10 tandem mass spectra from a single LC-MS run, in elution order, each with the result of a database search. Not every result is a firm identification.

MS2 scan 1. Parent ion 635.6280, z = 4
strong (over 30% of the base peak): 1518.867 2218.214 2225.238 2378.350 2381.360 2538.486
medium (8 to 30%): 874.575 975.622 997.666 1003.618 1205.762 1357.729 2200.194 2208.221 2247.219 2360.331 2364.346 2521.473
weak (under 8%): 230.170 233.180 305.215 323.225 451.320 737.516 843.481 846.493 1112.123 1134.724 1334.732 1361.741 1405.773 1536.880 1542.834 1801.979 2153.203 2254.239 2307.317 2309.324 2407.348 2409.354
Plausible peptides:
* (+304.21)-K(+304.21)HEW(+15.99)EAHNK(+304.21)K(+304.21) (0.75)
Identified fragments: tag ion = 305.22; y1 = 451.32; b1 = 737.52; b2 = 874.58; a3 = 975.62; y3 = 997.67; b3 = 1003.62; y4 = 1134.72; y5 = 1205.76; b5 = 1334.73; b6 = 1405.77; y7-H2O = 1518.87; y7 = 1536.88; b7 = 1542.83

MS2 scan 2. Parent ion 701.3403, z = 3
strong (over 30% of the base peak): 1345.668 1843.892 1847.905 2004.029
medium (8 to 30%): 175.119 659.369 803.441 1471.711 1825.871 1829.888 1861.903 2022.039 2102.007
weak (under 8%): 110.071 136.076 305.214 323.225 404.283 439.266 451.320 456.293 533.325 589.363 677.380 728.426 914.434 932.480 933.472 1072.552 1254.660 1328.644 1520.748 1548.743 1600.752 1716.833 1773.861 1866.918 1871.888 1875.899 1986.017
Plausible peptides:
* (+304.21)-VEGS(+79.97)PC(+57.02)REPSYPALR (0.99)
Identified fragments: imm Y = 136.08; y1 = 175.12; tag ion = 305.21; b1 = 404.28; y4-NH3 = 439.27; y4 = 456.29; b2 = 533.33; b4-H3PO4 = 659.37; y7 = 803.44; y8 = 932.48; b7-H3PO4 = 1072.55; y11-NH3 = 1328.64; y11 = 1345.67; y13-H3PO4 = 1471.71; b11-H3PO4 = 1548.74; y14-H3PO4 = 1600.75; b13-H3PO4 = 1716.83; precursor = 2102.01

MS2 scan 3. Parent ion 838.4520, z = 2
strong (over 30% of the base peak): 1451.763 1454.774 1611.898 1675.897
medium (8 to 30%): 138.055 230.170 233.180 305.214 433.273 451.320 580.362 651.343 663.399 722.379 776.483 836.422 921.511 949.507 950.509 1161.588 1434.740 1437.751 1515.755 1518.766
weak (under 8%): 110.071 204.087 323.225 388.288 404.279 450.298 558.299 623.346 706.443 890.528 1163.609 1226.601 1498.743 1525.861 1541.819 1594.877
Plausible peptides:
* (+304.21)-QW(+31.99)ANLM(+15.99)EK(+304.21) (0.90)
Identified fragments: tag ion = 305.21; b1 = 433.27; y1 = 451.32; y2 = 580.36; a2 = 623.35; b2 = 651.34; y3-CH4SO = 663.40; b3 = 722.38; y4-CH4SO = 776.48; b4 = 836.42; y5-CH4SO = 890.53; a5 = 921.51; b5 = 949.51; b5 M+1 = 950.51; b7-CH4SO = 1161.59; y7-NH3 = 1226.60; precursor = 1675.90

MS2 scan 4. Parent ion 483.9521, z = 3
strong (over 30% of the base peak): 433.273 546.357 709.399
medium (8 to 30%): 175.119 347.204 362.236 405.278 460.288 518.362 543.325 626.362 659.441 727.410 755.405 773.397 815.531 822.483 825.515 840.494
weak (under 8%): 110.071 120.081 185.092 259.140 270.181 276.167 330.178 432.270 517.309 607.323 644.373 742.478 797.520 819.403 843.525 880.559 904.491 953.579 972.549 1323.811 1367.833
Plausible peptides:
* (+304.21)-GAILT(-18.01)TM(+15.99)LATR (0.50)
* (+304.21)-GAILTT(-18.01)M(+15.99)LATR (0.35)
Too few site-determining ions to place the modification firmly.
Identified fragments, taking the likeliest candidate: y1 = 175.12; internal T(-18.01)T = 185.09; y2-NH3 = 259.14; y2 = 276.17; y3-NH3 = 330.18; y3 = 347.20; b1 = 362.24; a2 = 405.28; b2 = 433.27; y4 = 460.29; a3 = 518.36; y5-CH4SO = 543.33; b3 = 546.36; y5 = 607.32; y6-CH4SO = 644.37; b4 = 659.44; y7-CH4SO = 727.41; b5 = 742.48; y7-H2O = 773.40; a6 = 815.53; b6-H2O = 825.52; y8-CH4SO = 840.49; b6 = 843.53; y8 = 904.49; y9-CH4SO = 953.58; b7-H2O = 972.55

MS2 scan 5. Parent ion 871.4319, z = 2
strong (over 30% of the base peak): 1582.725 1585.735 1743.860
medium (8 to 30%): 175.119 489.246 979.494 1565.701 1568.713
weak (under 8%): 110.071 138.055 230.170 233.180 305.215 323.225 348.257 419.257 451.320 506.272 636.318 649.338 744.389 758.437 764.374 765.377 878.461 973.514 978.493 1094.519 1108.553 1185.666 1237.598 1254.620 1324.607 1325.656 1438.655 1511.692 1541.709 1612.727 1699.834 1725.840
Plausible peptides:
* (+304.21)-NTEDLTEEW(+31.99)LR (0.40)
Identified fragments: y1 = 175.12; tag ion = 305.22; b1 = 419.26; y3-NH3 = 489.25; y3 = 506.27; b4 = 764.37

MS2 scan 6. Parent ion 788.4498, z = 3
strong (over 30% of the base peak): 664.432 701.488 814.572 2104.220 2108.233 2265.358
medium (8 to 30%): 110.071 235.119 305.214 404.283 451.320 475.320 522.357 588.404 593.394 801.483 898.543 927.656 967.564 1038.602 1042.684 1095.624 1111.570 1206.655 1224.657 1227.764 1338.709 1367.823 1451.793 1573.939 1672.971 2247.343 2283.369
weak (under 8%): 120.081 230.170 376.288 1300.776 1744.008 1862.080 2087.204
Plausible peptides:
* (+304.21)-VALLLLDQGAS(+79.97)PHAAAK(+304.21) (0.99)
Identified fragments: imm H = 110.07; internal PH = 235.12; tag ion = 305.21; a1 = 376.29; b1 = 404.28; y1 = 451.32; b2 = 475.32; y2 = 522.36; b3 = 588.40; y3 = 593.39; y4 = 664.43; b4 = 701.49; y5 = 801.48; b5 = 814.57; y6 = 898.54; b6 = 927.66; y7-H3PO4 = 967.56; y8-H3PO4 = 1038.60; b7 = 1042.68; y9-H3PO4 = 1095.62; b9 = 1227.76; y11-H3PO4 = 1338.71; b11-H3PO4 = 1367.82; y12-H3PO4 = 1451.79; b14-H3PO4 = 1672.97; b15-H3PO4 = 1744.01; y16-H3PO4 = 1862.08

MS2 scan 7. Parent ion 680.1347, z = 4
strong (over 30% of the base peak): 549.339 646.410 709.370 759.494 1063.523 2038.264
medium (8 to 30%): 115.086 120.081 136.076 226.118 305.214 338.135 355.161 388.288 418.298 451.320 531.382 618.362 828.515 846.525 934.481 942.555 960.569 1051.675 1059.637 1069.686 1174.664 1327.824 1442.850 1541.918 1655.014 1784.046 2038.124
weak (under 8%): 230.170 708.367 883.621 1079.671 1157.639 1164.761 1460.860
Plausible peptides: no reliable match

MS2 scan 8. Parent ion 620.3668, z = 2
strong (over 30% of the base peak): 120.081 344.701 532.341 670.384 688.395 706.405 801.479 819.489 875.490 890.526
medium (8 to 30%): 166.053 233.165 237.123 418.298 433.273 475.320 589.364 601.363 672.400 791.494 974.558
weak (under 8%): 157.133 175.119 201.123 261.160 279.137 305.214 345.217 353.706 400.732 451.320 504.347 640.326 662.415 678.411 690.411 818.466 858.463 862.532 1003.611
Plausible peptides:
* (+304.21)-GAVSSLALFA (0.99)
Identified fragments: imm F = 120.08; internal SL = 201.12; internal LF-CO = 233.17; y2 = 237.12; internal LF = 261.16; tag ion = 305.21; b2 = 433.27; a3 = 504.35; b3 = 532.34; b4-H2O = 601.36; a5 = 678.41; b5-H2O = 688.40; b5 = 706.41; a6 = 791.49; b6-H2O = 801.48; b6 = 819.49; a7 = 862.53; b7 = 890.53; b8 = 1003.61

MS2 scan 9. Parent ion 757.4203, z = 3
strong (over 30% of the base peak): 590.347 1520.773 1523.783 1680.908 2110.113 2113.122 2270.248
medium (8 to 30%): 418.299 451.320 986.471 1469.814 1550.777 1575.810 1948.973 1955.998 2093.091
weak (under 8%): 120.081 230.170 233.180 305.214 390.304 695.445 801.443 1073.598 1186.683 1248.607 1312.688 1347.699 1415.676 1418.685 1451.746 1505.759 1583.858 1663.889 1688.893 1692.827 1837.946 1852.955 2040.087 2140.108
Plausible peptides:
* (+304.21)-IGDPNPWLQIDLMK(+304.21) with a sodium ion in place of a proton (+21.982 Da); the site is not settled (0.90)
Identified fragments: tag ion = 305.21; a1 = 390.30; b1 = 418.30; y1 = 451.32; b3 = 590.35; y3 = 695.45; b5 = 801.44; y6 = 1073.60; y7 = 1186.68; y9 = 1469.81; b11 = 1575.81; y10 = 1583.86; y11-NH3 = 1663.89; y11 = 1680.91; b12 = 1688.89; y13 = 1852.96; precursor = 2270.25

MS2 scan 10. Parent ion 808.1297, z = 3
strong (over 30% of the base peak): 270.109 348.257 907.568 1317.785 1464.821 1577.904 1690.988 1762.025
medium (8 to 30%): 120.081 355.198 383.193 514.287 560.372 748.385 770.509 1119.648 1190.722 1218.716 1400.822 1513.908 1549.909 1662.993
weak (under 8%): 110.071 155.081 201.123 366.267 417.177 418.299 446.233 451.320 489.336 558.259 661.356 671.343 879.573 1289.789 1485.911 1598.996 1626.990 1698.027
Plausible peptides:
* (+304.21)-LAAPIHPDVVM(+15.99)LIAFPGDIL (0.99)
Identified fragments: imm H = 110.07; imm F = 120.08; internal PG = 155.08; internal PGD = 270.11; internal PGDI = 383.19; internal FPGD = 417.18; b1 = 418.30; b2 = 489.34; y5 = 514.29; internal PDVVM(+15.99) = 558.26; b3 = 560.37; y6 = 661.36; internal PDVVM(+15.99)L = 671.34; b5 = 770.51; a6 = 879.57; b6 = 907.57; b8 = 1119.65; a9 = 1190.72; b9 = 1218.72; a10 = 1289.79; b10 = 1317.79; b11-CH4SO = 1400.82; b11 = 1464.82; b12-CH4SO = 1513.91; a12 = 1549.91; b12 = 1577.90; b13-CH4SO = 1626.99; a13 = 1662.99; b13 = 1690.99; b14-CH4SO = 1698.03; b14 = 1762.03

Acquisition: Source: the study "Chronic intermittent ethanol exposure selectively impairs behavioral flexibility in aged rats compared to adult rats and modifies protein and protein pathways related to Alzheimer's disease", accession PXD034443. The biological material was derived from Rattus norvegicus. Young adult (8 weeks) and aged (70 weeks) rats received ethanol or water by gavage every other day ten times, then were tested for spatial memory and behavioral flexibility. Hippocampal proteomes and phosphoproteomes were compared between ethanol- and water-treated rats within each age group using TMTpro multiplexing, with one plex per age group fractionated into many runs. Conditions of this sample: material: hippocampus; time: aged (70 weeks old at start); tmt mix: ethanol gavage and water gavage rats; fraction: 12. Peptides were generated by digestion with trypsin. The instrument was Q Exactive HF.